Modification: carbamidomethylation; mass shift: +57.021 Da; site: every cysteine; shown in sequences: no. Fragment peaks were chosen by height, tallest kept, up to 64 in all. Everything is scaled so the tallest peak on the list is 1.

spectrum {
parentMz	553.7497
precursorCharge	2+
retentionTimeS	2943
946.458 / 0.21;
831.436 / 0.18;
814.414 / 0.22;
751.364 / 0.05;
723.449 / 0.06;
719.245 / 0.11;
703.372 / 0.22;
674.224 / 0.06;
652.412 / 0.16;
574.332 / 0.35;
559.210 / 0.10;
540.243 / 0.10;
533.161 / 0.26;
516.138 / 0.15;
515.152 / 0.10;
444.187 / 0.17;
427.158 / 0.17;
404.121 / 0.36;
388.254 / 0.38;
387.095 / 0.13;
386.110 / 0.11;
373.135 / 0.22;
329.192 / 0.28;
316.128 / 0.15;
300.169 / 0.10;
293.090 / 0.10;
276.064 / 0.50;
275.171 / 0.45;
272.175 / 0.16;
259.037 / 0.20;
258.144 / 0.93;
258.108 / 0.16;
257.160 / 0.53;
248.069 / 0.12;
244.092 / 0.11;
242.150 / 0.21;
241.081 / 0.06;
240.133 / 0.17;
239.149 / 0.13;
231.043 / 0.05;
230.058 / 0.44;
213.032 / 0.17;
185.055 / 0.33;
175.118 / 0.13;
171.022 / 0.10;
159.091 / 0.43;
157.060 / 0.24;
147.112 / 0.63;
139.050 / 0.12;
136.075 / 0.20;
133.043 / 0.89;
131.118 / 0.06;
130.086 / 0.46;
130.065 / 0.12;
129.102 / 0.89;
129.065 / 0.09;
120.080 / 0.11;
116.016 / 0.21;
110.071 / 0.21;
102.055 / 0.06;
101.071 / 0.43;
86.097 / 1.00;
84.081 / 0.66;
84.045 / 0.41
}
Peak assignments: 86.097 = L/I immonium, 258.144 = y2-NH3, 133.043 = a1, 129.102 = y1-H2O, 84.081 = K-NH3 immonium, 147.112 = y1, 257.160 = y2-H2O, 276.064 = b2, 130.086 = y1-NH3, 275.171 = y2, 159.091 = W immonium, 101.071 = Q immonium, 84.045 = E-H2O immonium, 388.254 = y3, 404.121 = b3, 574.332 = y4, 533.161 = b4, 373.135 = int(DQE), 703.372 = y5, 946.458 = y7, 242.150 = int(IQ), 831.436 = y6, 444.187 = int(QEW), 258.108 = int(QE), 272.175 = int(WI-CO), 316.128 = int(EW), 516.138 = b4-NH3, 387.095 = b3-NH3, 248.069 = a2, 386.110 = b3-H2O, 719.245 = b5, 244.092 = int(DQ), 559.210 = int(DQEW), 300.169 = int(WI), 515.152 = b4-H2O, 102.055 = E immonium
Hits: {"CDQEWIQK": 0.99}
Mods: only the fixed ones; Chemical formula: C47H71N13O16S; Calculated mass: 1105.4862 Da; Precursor mass error: -1.3 ppm; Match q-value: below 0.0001; Residues whose order the peaks leave open: none

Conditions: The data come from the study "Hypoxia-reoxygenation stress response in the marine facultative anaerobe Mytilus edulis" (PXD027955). This one is from Mytilus edulis. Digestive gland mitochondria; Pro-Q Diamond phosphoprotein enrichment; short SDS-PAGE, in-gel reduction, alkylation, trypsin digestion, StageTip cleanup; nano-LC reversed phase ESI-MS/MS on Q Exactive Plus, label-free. Sample details: material: digestive gland mitochondria; extract: phosphoprotein enrichment; treatment: normoxic control. Protease used: trypsin.